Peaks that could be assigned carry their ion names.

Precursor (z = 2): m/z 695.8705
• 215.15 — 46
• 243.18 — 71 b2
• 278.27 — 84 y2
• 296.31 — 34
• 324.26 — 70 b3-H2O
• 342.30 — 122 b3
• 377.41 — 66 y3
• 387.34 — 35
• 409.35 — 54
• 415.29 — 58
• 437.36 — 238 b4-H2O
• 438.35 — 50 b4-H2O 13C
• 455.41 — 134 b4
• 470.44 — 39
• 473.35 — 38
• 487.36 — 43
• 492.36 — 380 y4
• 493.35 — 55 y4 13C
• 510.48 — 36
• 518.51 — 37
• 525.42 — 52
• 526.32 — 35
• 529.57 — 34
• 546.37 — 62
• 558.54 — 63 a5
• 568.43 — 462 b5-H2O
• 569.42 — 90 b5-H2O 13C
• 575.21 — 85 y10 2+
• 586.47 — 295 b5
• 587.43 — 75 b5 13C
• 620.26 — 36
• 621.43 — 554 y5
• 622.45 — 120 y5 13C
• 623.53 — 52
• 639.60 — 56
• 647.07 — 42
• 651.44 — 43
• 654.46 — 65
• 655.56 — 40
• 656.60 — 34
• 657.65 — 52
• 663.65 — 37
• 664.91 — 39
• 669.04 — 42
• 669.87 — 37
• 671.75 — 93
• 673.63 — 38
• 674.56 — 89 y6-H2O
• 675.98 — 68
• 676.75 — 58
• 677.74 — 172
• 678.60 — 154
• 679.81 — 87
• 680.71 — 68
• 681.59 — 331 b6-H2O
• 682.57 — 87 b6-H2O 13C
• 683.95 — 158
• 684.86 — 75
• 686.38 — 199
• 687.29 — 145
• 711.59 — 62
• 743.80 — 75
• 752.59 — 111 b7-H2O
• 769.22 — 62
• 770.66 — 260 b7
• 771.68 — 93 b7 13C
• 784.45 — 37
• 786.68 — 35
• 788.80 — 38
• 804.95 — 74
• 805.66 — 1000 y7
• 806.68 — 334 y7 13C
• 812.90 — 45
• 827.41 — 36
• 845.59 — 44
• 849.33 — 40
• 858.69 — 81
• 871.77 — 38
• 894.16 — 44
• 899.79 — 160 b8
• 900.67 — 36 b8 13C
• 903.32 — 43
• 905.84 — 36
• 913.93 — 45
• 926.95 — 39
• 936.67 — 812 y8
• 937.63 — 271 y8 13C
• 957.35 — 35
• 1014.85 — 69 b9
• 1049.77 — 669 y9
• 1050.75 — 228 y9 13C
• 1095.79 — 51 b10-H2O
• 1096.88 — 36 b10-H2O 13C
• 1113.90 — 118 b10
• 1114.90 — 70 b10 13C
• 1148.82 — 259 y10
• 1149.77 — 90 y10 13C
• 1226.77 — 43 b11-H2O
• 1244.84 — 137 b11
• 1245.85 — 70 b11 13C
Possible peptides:
* ELVLMLAEDVMK, 99%
Mods: none
Chemical formula: C61H107N13O19S2
Error: +1.2 ppm
Bonds covered: 9 of 11
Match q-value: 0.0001
Precursor neutral mass: 1389.726 Da

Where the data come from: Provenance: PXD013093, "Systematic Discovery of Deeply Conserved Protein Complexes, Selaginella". The biological source of the sample is Selaginella moellendorffii. Sample details: run type: fraction series; material: green tissue; extract: native protein extract, size exclusion chromatography; fraction: SEC fraction 26. Enzymatic digestion was performed using trypsin. Data acquired on Orbitrap Fusion Lumos. Fragments were measured at unit resolution, so match them within 0.5 m/z.